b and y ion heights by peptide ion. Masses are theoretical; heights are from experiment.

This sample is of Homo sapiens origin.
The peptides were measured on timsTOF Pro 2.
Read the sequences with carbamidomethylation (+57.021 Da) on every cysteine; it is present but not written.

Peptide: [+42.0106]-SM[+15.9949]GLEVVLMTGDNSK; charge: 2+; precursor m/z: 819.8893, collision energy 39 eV
* mz=348.188 | I=5673 | assignment=y3
* mz=576.233 | I=9999 | assignment=b5
* mz=675.302 | I=6796 | assignment=b6
* mz=774.370 | I=6069 | assignment=b7
* mz=964.477 | I=5224 | assignment=y9
* mz=1018.495 | I=3989 | assignment=b9
* mz=1063.545 | I=3877 | assignment=y10
* mz=1492.666 | I=1910 | assignment=b14

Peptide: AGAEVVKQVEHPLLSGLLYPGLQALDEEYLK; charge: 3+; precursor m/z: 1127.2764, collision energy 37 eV
* mz=779.933 | I=7563 | assignment=b15++
* mz=864.986 | I=6376 | assignment=b17++
* mz=921.528 | I=6064 | assignment=b18++
* mz=1003.060 | I=5810 | assignment=b19++
* mz=1108.552 | I=9999 | assignment=y9
* mz=1136.639 | I=4812 | assignment=b22++
* mz=1148.606 | I=4375 | assignment=b11
* mz=1185.141 | I=3874 | assignment=y21++
* mz=1375.710 | I=2187 | assignment=y12
* mz=1538.774 | I=2250 | assignment=y13

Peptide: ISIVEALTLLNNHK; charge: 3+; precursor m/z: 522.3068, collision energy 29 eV
* mz=284.172 | I=2851 | assignment=y2
* mz=314.207 | I=3195 | assignment=b3
* mz=398.215 | I=1787 | assignment=y3
* mz=476.782 | I=4365 | assignment=y8++
* mz=512.258 | I=2851 | assignment=y4
* mz=512.301 | I=2783 | assignment=y9++
* mz=542.318 | I=2370 | assignment=b5
* mz=576.822 | I=8798 | assignment=y10++
* mz=613.356 | I=3195 | assignment=b6
* mz=625.342 | I=6908 | assignment=y5
* mz=626.356 | I=8485 | assignment=y11++
* mz=682.898 | I=3471 | assignment=y12++
* mz=726.414 | I=4638 | assignment=y13++
* mz=726.440 | I=2336 | assignment=b7
* mz=738.426 | I=4672 | assignment=y6
* mz=827.487 | I=4260 | assignment=b8
* mz=839.473 | I=9999 | assignment=y7
* mz=940.571 | I=3676 | assignment=b9
* mz=952.557 | I=3506 | assignment=y8
* mz=1023.595 | I=1821 | assignment=y9
* mz=1152.637 | I=3264 | assignment=y10
* mz=1251.706 | I=2027 | assignment=y11

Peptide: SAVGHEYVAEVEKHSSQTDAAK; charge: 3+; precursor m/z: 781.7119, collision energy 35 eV
* mz=289.187 | I=565 | assignment=y3
* mz=452.225 | I=678 | assignment=b5
* mz=505.262 | I=4575 | assignment=y5
* mz=633.320 | I=2373 | assignment=y6
* mz=715.350 | I=3503 | assignment=y13++
* mz=744.331 | I=2317 | assignment=b7
* mz=750.868 | I=5649 | assignment=y14++
* mz=812.392 | I=3955 | assignment=b15++
* mz=881.934 | I=5707 | assignment=y16++
* mz=914.437 | I=3672 | assignment=b9
* mz=944.443 | I=9999 | assignment=y9
* mz=946.455 | I=2485 | assignment=y17++
* mz=1027.974 | I=5707 | assignment=b19++
* mz=1063.493 | I=3276 | assignment=b20++
* mz=1099.011 | I=4689 | assignment=b21++
* mz=1142.548 | I=4406 | assignment=b11
* mz=1271.590 | I=3842 | assignment=b12

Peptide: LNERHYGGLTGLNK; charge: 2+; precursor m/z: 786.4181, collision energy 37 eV
* mz=374.240 | I=6923 | assignment=y3
* mz=431.261 | I=1965 | assignment=y4
* mz=513.278 | I=9740 | assignment=b4
* mz=532.309 | I=7778 | assignment=y5
* mz=645.393 | I=8544 | assignment=y6
* mz=650.337 | I=9999 | assignment=b5
* mz=759.436 | I=6152 | assignment=y8
* mz=813.400 | I=9398 | assignment=b6
* mz=870.422 | I=5981 | assignment=b7
* mz=922.499 | I=8373 | assignment=y9
* mz=927.443 | I=5214 | assignment=b8
* mz=1040.527 | I=3076 | assignment=b9
* mz=1141.575 | I=6752 | assignment=b10
* mz=1215.659 | I=6152 | assignment=y11
* mz=1311.680 | I=2221 | assignment=b12
* mz=1425.723 | I=2221 | assignment=b13

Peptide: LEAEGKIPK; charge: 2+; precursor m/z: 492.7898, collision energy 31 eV
* mz=243.134 | I=5888 | assignment=b2
* mz=244.166 | I=6445 | assignment=y2
* mz=314.171 | I=5112 | assignment=b3
* mz=357.250 | I=3999 | assignment=y3
* mz=500.235 | I=4221 | assignment=b5
* mz=542.366 | I=3776 | assignment=y5
* mz=628.330 | I=4555 | assignment=b6
* mz=671.409 | I=9999 | assignment=y6
* mz=741.414 | I=2278 | assignment=b7
* mz=742.446 | I=6943 | assignment=y7
* mz=838.467 | I=4277 | assignment=b8
* mz=871.488 | I=6386 | assignment=y8